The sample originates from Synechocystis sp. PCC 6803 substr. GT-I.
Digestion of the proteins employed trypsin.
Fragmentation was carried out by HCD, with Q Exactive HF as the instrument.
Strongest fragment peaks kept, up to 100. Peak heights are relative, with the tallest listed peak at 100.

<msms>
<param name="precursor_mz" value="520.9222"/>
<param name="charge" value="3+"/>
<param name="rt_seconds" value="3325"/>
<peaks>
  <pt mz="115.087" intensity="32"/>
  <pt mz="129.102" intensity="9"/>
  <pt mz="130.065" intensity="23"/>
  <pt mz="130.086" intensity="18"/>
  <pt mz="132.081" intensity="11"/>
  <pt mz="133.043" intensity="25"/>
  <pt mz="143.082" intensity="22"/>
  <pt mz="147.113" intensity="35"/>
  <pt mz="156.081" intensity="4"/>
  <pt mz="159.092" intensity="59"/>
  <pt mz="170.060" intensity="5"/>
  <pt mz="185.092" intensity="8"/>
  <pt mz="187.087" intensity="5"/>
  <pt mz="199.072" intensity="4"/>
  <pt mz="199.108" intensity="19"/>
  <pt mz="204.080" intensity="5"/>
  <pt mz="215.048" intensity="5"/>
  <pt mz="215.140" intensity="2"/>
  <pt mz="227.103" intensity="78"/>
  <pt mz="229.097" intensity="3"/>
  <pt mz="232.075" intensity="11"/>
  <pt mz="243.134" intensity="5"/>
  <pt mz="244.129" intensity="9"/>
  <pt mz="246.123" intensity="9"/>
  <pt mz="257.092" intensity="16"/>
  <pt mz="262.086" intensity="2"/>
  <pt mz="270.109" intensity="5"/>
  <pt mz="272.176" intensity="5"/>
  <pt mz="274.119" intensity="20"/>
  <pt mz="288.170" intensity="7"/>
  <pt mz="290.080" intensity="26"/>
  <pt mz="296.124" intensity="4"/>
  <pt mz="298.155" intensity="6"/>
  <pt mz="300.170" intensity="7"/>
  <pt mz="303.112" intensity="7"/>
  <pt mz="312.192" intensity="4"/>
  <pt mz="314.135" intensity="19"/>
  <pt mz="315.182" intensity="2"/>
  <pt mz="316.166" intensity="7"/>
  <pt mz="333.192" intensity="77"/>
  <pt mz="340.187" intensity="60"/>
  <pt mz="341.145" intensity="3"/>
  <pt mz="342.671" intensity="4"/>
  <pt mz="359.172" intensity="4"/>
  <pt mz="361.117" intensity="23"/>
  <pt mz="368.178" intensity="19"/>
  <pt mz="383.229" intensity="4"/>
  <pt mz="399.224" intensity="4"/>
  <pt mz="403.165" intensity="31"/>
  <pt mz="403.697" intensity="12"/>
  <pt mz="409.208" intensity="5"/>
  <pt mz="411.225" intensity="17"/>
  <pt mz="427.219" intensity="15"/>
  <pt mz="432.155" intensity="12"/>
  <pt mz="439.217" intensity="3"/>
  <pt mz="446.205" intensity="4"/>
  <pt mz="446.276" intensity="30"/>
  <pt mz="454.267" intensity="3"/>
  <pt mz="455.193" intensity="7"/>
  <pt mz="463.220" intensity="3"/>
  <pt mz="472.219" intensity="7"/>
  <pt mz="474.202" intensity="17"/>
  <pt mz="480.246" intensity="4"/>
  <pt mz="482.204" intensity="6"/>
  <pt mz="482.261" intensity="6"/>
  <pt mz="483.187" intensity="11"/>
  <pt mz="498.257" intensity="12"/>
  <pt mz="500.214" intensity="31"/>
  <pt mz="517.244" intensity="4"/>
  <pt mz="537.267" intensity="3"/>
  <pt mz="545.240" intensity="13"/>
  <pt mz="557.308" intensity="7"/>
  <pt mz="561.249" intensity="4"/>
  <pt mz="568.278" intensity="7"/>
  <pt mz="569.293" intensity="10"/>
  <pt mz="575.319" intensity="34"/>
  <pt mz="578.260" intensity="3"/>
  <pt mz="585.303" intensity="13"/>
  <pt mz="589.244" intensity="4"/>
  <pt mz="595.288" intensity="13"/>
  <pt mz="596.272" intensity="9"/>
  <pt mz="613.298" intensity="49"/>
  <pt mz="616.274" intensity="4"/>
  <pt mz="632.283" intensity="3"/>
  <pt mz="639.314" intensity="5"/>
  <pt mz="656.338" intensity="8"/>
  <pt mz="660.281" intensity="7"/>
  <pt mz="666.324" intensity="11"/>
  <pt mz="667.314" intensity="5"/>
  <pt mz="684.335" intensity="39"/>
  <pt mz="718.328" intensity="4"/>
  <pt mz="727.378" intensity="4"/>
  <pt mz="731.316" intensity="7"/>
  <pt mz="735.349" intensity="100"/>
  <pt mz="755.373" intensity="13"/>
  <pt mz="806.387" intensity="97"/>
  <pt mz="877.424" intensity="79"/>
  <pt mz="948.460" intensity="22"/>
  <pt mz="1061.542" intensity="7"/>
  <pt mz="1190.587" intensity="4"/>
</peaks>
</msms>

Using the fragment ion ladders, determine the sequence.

The precursor ion at m/z 520.9222 carries charge 3+, so its neutral mass is 1559.745 Da.

The y ions, taken from the C-terminus, build up from water plus a proton (19.018):
y1 147.113: +128.095 = K
y2 333.192: +186.079 = W
y3 446.276: +113.084 = L/I
y4 575.319: +129.043 = E
y5 735.349: +160.030 = C(+57.02)
y6 806.387: +71.038 = A
y7 877.424: +71.037 = A
y8 948.460: +71.036 = A
y9 1061.542: +113.082 = L/I
y10 1190.587: +129.045 = E
Beyond the last y ion, up to the whole peptide (MH+): 370.17 = an unresolved gap

Beginning at a proton (1.007), read the b ions from the N-terminus:
b2 274.119: +273.112 = a gap that fits C(+57.02) + L/I, or S + W (order open)
b4 500.214: +226.095 = a gap that fits E + P (order open)
b5 613.298: +113.084 = L/I
b6 684.335: +71.037 = A
b7 755.373: +71.038 = A

Given the precursor mass, the b ion at 274.119 and the y ion at 1190.587 break bonds that are 97.05 apart: P

The steps fix <273.112>PELAAAC(cam)ELWK, where a mass stands for residues that they leave open. L stands for leucine or isoleucine, which have the same mass.

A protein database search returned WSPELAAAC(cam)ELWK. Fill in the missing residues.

WS accounts for the 273.112 gap (calc. 273.111).
The peptide's calculated mass is 1559.744 Da.

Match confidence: very high, 99%
What each peak is:
147.113 → y1 +K
333.192 → y2 +W
446.276 → y3 +L
575.319 → y4 +E
735.349 → y5 +C(cam)
368.178 → y5^2
806.387 → y6 +A
403.697 → y6^2
877.424 → y7 +A
439.217 → y7^2
948.460 → y8 +A
1061.542 → y9 +L
1190.587 → y10 +E
274.119 → b2 +WS
500.214 → b4 +PE
613.298 → b5 +L
684.335 → b6 +A
755.373 → b7 +A
129.102 → y1-18
130.086 → y1-17
315.182 → y2-18
316.166 → y2-17
557.308 → y4-18
718.328 → y5-17
359.172 → y5-18^2
482.204 → b4-18
595.288 → b5-18
666.324 → b6-18
246.123 → a2
472.219 → a4
585.303 → a5
656.338 → a6
727.378 → a7
115.087 → int AA-28
143.082 → int AA
185.092 → int SP
199.108 → int PE-28
204.080 → int AC(cam)-28
215.140 → int EL-28
227.103 → int PE
232.075 → int AC(cam)
243.134 → int EL
262.086 → int C(cam)E-28
272.176 → int LW-28
290.080 → int C(cam)E
296.124 → int SPE-18
300.170 → int LW
303.112 → int AAC(cam)
314.135 → int SPE
340.187 → int PEL
361.117 → int AC(cam)E
403.165 → int C(cam)EL
411.225 → int PELA
427.219 → int SPEL
432.155 → int AAC(cam)E
474.202 → int AC(cam)EL
482.261 → int PELAA
589.244 → int C(cam)ELW
133.043 → C(cam) immonium
159.092 → W immonium